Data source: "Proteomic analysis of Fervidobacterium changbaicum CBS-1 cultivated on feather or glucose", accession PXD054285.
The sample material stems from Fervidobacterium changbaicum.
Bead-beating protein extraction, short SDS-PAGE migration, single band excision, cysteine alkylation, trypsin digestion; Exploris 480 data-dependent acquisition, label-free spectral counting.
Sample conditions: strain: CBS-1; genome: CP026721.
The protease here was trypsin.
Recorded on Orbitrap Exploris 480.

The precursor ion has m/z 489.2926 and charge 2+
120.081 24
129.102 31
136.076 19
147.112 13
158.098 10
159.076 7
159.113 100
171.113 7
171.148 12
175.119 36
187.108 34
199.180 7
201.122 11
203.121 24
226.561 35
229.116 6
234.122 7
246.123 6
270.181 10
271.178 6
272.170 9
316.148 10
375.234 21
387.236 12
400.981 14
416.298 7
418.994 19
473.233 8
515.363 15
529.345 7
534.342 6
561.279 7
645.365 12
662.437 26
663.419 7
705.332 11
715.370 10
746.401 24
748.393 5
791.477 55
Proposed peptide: SVEFVLRK, probability 99%
PTMs: none; Chemical formula: C45H76N12O12; Theoretical neutral mass: 976.5706 Da; Precursor mass error: +0.1 ppm; Bonds covered: 5 of 7; Source protein: HD domain-containing protein (CBS1_07205, A0ABX5QSQ5); Position in protein: 226-233; Taxon: Fervidobacterium changbaicum
Peak annotations:
120.081 24 F immonium
129.102 31 y1-H2O
136.076 19 ?
147.112 13 y1
158.098 10 ?
159.076 7 ?
159.113 100 a2
171.113 7 ?
171.148 12 ?
175.119 36 ?
187.108 34 b2
199.180 7 ?
201.122 11 int VE-CO
203.121 24 ?
226.561 35 ?
229.116 6 int VE
234.122 7 ?
246.123 6 ?
270.181 10 ?
271.178 6 ?
272.170 9 ?
316.148 10 b3
375.234 21 ?
387.236 12 y6-H2O^2
400.981 14 ?
416.298 7 y3
418.994 19 ?
473.233 8 ?
515.363 15 y4
529.345 7 ?
534.342 6 ?
561.279 7 ?
645.365 12 ?
662.437 26 y5
663.419 7 ?
705.332 11 ?
715.370 10 ?
746.401 24 ?
748.393 5 ?
791.477 55 y6